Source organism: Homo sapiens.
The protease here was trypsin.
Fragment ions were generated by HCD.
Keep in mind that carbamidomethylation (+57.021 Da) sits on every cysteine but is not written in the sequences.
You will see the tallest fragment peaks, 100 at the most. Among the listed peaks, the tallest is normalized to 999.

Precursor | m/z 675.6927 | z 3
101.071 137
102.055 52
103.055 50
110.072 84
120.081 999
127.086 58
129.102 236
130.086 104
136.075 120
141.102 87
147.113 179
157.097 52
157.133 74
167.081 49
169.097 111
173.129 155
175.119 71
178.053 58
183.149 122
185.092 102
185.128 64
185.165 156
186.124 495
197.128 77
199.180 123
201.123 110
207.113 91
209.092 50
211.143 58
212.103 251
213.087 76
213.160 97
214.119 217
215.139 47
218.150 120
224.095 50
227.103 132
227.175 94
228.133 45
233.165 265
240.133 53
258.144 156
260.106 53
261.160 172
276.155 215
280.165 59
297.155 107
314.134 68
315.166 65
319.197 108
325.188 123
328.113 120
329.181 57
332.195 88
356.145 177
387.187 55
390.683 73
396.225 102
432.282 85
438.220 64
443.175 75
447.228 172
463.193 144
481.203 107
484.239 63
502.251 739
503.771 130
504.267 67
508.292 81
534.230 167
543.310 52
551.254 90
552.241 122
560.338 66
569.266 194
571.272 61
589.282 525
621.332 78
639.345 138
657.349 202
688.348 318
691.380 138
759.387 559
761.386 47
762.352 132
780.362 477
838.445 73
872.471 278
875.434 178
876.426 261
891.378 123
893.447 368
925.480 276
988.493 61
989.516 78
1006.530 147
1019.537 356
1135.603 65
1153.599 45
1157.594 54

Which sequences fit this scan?
QPGNTAPNLIFLAVSPEEK
Posterior probability: 99%

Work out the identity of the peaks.
| m/z | ion |
|---|---|
| 120.081 | immonium F |
| 502.251 | y4 |
| 759.387 | y7 |
| 589.282 | y5 |
| 780.362 | b8 |
| 893.447 | b9 |
| 1019.537 | y9 |
| 688.348 | y6 |
| 872.471 | y8 |
| 233.165 | internal IF-CO |
| 876.426 | b9-NH3 |
| 212.103 | internal PN |
| 129.102 | y1-H2O |
| 276.155 | y2 |
| 569.266 | b6 |
| 147.113 | y1 |
| 875.434 | b9-H2O |
| 356.145 | internal PEE |
| 261.160 | internal IF |
| 258.144 | y2-H2O |
| 1006.530 | b10 |
| 101.071 | a1 |
| 227.103 | internal PE |
| 762.352 | b8-H2O |
| 325.188 | internal PNL |
| 199.180 | internal LI-CO |
| 552.241 | b6-NH3 |
| 169.097 | internal AP |
| 481.203 | b5-NH3 |
| 130.086 | y1-NH3 |
| 396.225 | internal APNL |
| 185.092 | internal SP |
| 227.175 | internal LI |
| 551.254 | b6-H2O |
| 332.195 | internal FLA |
| 141.102 | internal AP-CO |
| 443.175 | internal SPEE |
| 157.133 | internal LA-CO |
| 314.134 | internal SPE |
| 185.128 | internal LA |
| 484.239 | y4-H2O |
| 571.272 | y5-H2O |
| 387.187 | y3-H2O |
| 102.055 | immonium E |
| 157.097 | internal SP-CO |
| 209.092 | b2-NH3 |
| 167.081 | internal SP-H2O |
| 1153.599 | b11 |
| 228.133 | internal NL |